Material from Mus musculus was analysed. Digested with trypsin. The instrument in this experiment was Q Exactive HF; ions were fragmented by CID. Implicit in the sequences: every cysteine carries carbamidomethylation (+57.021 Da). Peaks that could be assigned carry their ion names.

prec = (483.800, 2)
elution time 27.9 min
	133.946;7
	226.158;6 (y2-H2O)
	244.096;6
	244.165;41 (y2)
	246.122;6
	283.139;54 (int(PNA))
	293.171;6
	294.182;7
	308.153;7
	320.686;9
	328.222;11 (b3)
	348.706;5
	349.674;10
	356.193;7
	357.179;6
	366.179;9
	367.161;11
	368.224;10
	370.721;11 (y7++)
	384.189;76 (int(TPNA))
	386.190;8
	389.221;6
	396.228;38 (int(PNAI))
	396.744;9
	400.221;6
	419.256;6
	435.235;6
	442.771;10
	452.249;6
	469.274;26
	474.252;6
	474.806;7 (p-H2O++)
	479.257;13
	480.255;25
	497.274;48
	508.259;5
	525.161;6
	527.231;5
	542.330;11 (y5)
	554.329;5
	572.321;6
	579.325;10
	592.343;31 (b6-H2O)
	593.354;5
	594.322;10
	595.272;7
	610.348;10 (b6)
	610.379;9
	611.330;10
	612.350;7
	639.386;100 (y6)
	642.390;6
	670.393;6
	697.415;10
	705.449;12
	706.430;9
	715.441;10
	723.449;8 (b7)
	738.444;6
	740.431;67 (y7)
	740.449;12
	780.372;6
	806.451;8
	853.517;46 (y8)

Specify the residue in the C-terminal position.
K (lysine).

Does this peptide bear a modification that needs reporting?
Negative.

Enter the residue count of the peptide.
The peptide is 9 residues long.

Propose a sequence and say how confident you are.
ILTPNAIPK - 99%

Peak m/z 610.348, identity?
m/z 610.348: b6, the first 6 residues (ILTPNA), charge 1+.